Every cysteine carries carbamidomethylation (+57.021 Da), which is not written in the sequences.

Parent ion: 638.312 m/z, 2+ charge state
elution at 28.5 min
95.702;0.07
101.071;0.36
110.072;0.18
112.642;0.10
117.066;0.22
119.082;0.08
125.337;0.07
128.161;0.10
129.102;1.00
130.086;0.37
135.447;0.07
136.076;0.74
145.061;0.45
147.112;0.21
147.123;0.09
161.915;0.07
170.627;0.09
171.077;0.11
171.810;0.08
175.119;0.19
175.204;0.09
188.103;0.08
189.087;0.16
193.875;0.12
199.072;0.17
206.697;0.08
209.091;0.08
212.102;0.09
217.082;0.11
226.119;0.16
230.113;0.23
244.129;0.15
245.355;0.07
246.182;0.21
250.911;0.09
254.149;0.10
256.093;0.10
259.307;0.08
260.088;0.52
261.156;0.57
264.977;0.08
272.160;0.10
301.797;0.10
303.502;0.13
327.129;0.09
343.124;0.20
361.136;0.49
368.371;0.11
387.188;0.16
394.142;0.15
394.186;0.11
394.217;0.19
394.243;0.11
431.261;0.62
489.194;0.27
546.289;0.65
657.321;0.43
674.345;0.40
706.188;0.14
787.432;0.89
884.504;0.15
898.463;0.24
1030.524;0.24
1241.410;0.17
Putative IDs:
1. SGDTQIQDGLNK [high]
Theoretical neutral mass: 1274.6103 Da | Intensity explained: 64% | Backbone bonds with an ion: 9 of 11 | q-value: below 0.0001 | Source protein: GRIP domain-containing protein (A0A3Q0KLK8) | Protein positions: 755-766
Identified fragments: 101.07 is imm Q; 117.07 is a2; 129.10 is y1-H2O; 130.09 is y1-NH3; 145.06 is b2; 147.11 is y1; 189.09 is int(DT-CO); 199.07 is int(DT-H2O); 212.10 is int(TQ-H2O); 217.08 is int(DT); 230.11 is int(TQ); 244.13 is y2-NH3; 260.09 is b3; 261.16 is y2; 343.12 is b4-H2O; 361.14 is b4; 394.22 is y7++; 431.26 is y4; 489.19 is b5; 546.29 is y5; 657.32 is y6-NH3; 674.35 is y6; 787.43 is y7; 898.46 is y8-NH3

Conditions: The sample analysed here came from Schistosoma mansoni. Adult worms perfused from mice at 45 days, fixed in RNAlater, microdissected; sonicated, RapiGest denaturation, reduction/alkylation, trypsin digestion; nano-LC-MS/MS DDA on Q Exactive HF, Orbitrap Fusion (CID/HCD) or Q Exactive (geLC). Experimental condition: material: esophageal fragment; time: adult, 45 days after mouse infection. The protein sample was treated with trypsin for digestion.